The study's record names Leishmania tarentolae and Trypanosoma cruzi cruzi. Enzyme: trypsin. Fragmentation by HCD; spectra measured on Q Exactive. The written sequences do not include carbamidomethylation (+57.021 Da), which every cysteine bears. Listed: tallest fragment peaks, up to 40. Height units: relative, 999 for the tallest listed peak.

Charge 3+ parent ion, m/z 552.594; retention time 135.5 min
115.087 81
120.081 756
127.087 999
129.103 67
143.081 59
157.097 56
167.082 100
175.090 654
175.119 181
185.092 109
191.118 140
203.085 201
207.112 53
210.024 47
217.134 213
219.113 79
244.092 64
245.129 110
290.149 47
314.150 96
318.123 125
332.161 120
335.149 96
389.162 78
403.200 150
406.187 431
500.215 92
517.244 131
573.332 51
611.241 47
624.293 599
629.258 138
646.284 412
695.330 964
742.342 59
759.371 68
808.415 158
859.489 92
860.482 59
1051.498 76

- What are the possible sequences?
  AMPSFANEIAAFACR (99%)

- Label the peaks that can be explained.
  115.087,AA-CO internal
120.081,imm F
143.081,AA internal
157.097,PS-CO internal
167.082,PS-H2O internal
175.090,a2
175.119,y1
185.092,PS internal
191.118,FA-CO internal
203.085,b2
219.113,FA internal
244.092,NE internal
290.149,AAF internal
314.150,PSF-H2O internal
318.123,y2-NH3
332.161,PSF internal
335.149,y2
389.162,y3-NH3
403.200,PSFA internal
406.187,y3
517.244,y9-H2O 2+
624.293,y5
646.284,PSFANE internal
695.330,y6
808.415,y7
1051.498,y9